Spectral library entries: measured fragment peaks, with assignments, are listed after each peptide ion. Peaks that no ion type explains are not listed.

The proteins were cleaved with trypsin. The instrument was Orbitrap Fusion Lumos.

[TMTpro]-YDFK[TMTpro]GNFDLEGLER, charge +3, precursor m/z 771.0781
175.118 : 37 "y(1)"
287.135 : 4 "y(2)-NH3"
304.161 : 5 "y(2)"
305.213 : 14 "cleaved tag"
440.281 : 10 "a(1)"
468.278 : 20 "b(1)"
474.266 : 49 "y(4)"
581.839 : 14 "b(4)++"
583.304 : 50 "b(2)"
603.308 : 9 "y(5)"
667.372 : 10 "b(6)++"
716.392 : 100 "y(6)"
730.371 : 10 "b(3)"
765.401 : 11 "prec-NH3+++"
798.421 : 42 "b(8)++"
831.419 : 11 "y(7)"
854.956 : 7 "b(9)++"
855.463 : 8 "b(9)++ iso1"
864.964 : 19 "y(12)++"
922.477 : 7 "y(13)++"
947.987 : 6 "b(11)++"
978.485 : 7 "y(8)"
979.484 : 7 "y(8) iso1"
1149.552 : 17 "y(10)"
1150.555 : 20 "y(10) iso1"
Confidence: 0.99

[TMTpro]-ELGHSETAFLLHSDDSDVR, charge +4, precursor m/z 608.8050
110.071 : 95 "Imm-H"
274.187 : 100 "y(2)"
305.214 : 31 "cleaved tag"
318.130 : 9 "internal SET"
320.161 : 10 "internal TAF"
371.213 : 15 "b(4)++"
414.728 : 10 "b(5)++"
434.257 : 21 "b(1)"
465.698 : 22 "y(8)++"
476.245 : 13 "y(4)"
520.769 : 63 "b(7)-H2O++"
529.776 : 43 "b(7)++"
556.288 : 72 "b(8)-H2O++"
565.293 : 55 "b(8)++"
604.361 : 69 "b(3)"
638.829 : 44 "b(9)++"
793.332 : 57 "y(7)"
930.393 : 46 "y(8)"
1043.471 : 19 "y(9)"
Confidence: 0.99

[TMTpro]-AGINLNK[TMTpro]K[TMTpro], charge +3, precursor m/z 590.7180
305.214 : 71 "cleaved tag"
348.256 : 23 "a(1)"
376.251 : 65 "b(1)"
433.272 : 54 "b(2)"
451.320 : 100 "y(1)"
518.362 : 21 "a(3)"
546.352 : 47 "b(3)"
585.044 : 25 "prec-NH3+++"
612.899 : 33 "y(5)++"
660.402 : 66 "b(4)"
697.950 : 39 "y(7)++"
698.452 : 42 "y(7)++ iso1"
745.488 : 27 "a(5)"
773.487 : 35 "b(5)"
887.527 : 38 "b(6)"
997.663 : 22 "y(3)"
1224.788 : 27 "y(5)"
Confidence: 0.99

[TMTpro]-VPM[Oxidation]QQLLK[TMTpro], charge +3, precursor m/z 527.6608
305.214 : 14 "cleaved tag"
373.153 : 19 "internal PM[Oxidation]Q"
376.287 : 15 "a(1)"
404.282 : 100 "b(1)"
451.319 : 59 "y(1)"
564.403 : 43 "y(2)"
648.372 : 27 "b(3)"
677.488 : 20 "y(3)"
Confidence: 0.99

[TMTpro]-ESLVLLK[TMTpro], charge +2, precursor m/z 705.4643
300.191 : 3 "internal SLV"
305.214 : 19 "cleaved tag"
406.259 : 8 "a(1)"
413.275 : 5 "internal SLVL"
434.256 : 38 "b(1)"
451.319 : 75 "y(1)"
493.293 : 4 "a(2)"
521.288 : 30 "b(2)"
564.403 : 55 "y(2)"
606.378 : 19 "a(3)"
616.363 : 7 "b(3)-H2O"
634.373 : 61 "b(3)"
677.487 : 71 "y(3)"
696.459 : 12 "prec-H2O++"
733.440 : 100 "b(4)"
776.556 : 26 "y(4)"
846.524 : 84 "b(5)"
889.637 : 10 "y(5)"
931.616 : 4 "a(6)"
959.607 : 48 "b(6)"
976.670 : 25 "y(6)"
Confidence: 0.99